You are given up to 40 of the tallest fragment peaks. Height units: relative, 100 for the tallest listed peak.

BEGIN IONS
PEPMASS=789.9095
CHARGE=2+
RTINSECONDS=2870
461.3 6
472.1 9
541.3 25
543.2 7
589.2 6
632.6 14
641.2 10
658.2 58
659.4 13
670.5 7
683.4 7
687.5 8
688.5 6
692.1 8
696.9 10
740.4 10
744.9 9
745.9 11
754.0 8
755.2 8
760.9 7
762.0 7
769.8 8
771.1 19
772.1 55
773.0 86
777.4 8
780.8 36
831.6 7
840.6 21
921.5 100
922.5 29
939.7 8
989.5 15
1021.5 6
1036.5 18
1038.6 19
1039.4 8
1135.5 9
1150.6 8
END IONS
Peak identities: y5+ = 541.3 | y6+ = 670.5 | y9+ = 921.5 | y9++ = 461.3 | y10+ = 1036.5 | y11+ = 1150.6 | y12++ = 632.6 | y13++ = 696.9 | b5+ = 543.2 | b6+ = 658.2 | b7+ = 755.2 | b10+ = 1038.6 | b6-NH3+ = 641.2 | b10-NH3+ = 1021.5 | precursor-H2O++ = 780.8 | b6+ isotope = 659.4 | y9+ isotope = 922.5 | b10+ isotope = 1039.4
Best match: SVELNDPPGEGPVLR - 99%
PTMs: none
Calculated monoisotopic mass: 1577.8049 Da
Cleavages seen: 8 of 14
Precursor neutral mass: 1577.804 Da
Residues the ladder does not order: S1-V2, P8-G9, G11-R15

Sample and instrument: The protease used was trypsin. Note that fragmentation was by CID. Fragment masses are of low resolution, good to about 0.5 m/z.